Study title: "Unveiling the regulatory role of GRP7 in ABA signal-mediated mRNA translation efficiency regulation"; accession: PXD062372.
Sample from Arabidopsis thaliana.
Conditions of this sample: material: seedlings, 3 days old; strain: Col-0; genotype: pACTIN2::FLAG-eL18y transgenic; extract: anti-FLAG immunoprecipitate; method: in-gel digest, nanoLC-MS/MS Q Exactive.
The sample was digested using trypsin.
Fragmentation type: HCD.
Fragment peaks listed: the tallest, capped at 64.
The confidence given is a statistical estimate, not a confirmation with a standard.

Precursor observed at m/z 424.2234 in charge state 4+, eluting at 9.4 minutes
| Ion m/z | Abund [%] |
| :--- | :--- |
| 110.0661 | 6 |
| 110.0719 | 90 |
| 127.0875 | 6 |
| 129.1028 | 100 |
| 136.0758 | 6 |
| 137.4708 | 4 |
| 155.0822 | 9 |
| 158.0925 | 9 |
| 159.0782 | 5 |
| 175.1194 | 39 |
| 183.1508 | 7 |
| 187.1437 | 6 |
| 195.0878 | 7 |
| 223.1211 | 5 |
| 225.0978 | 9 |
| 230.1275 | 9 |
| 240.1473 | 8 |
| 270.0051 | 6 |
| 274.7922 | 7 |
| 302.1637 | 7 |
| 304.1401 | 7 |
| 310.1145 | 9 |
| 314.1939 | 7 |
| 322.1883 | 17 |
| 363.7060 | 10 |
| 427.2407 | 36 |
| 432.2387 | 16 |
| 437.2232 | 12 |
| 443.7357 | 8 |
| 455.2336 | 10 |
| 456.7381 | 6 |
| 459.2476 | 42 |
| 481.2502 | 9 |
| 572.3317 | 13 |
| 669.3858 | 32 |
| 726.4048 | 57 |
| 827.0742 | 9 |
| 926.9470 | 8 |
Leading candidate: RM(ox)NTKPSHGPIHFR, 0.99
Formula: C73H116N26O19S | Monoisotopic mass: 1692.8631 Da | Precursor error: +0.8 ppm | Observed mass: 1692.864 Da
Matched peaks: 110.07 [immonium H] | 726.40 [y6] | 459.25 [y3] | 175.12 [y1] | 669.39 [y5] | 322.19 [y2] | 432.24 [y7++] | 572.33 [y4] | 363.71 [y6++] | 230.13 [y3++] | 155.08 [int. GP] | 225.10 [int. SH] | 158.09 [y1-NH3] | 240.15 [b2-CH4SO] | 195.09 [int. HG] | 127.09 [int. GP-CO]